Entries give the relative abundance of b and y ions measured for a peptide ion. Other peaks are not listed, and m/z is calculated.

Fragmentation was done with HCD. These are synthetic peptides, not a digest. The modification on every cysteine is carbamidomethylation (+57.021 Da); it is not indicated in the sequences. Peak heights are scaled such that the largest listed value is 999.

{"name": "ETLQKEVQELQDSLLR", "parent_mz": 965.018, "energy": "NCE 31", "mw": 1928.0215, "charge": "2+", "ms2": [[175.119, 234, "y1"], [231.098, 149, "b2"], [288.203, 85, "y2"], [344.182, 128, "b3"], [401.287, 42, "y3"], [472.240, 191, "b4"], [488.319, 553, "y4"], [600.335, 42, "b5"], [603.346, 255, "y5"], [729.378, 638, "b6"], [731.405, 298, "y6"], [793.431, 191, "y13++"], [828.446, 298, "b7"], [844.489, 383, "y7"], [849.973, 213, "y14++"], [900.497, 128, "y15++"], [956.505, 999, "b8"], [973.531, 425, "y8"], [1085.547, 106, "b9"], [1101.590, 701, "y9"], [1198.631, 21, "b10"], [1200.658, 701, "y10"], [1329.701, 850, "y11"], [1457.796, 383, "y12"]]}

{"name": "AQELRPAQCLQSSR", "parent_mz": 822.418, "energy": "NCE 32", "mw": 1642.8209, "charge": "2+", "ms2": [[175.119, 240, "y1"], [200.103, 280, "b2"], [329.146, 260, "b3"], [349.183, 50, "y3"], [442.230, 70, "b4"], [477.242, 50, "y4"], [523.756, 70, "y9++"], [527.759, 60, "b9++"], [598.331, 350, "b5"], [601.807, 100, "y10++"], [648.330, 50, "b11++"], [658.349, 959, "y11++"], [750.356, 80, "y6"], [878.415, 50, "y7"], [894.479, 90, "b8"], [1046.505, 999, "y9"], [1054.510, 70, "b9"], [1167.594, 90, "b10"], [1295.652, 130, "b11"], [1469.717, 100, "b13"]]}

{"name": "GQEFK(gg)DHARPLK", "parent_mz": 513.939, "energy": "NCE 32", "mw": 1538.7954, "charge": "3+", "ms2": [[147.113, 90, "y1"], [186.087, 400, "b2"], [260.197, 10, "y2"], [315.130, 50, "b3"], [357.250, 160, "y3"], [361.227, 160, "y6++"], [418.741, 70, "y7++"], [513.351, 120, "y4"], [539.809, 300, "y8++"], [584.388, 230, "y5"], [613.344, 609, "y9++"], [677.865, 999, "y10++"], [697.352, 20, "b11++"], [721.447, 300, "y6"], [741.894, 20, "y11++"], [836.474, 210, "y7"], [1078.612, 50, "y8"]]}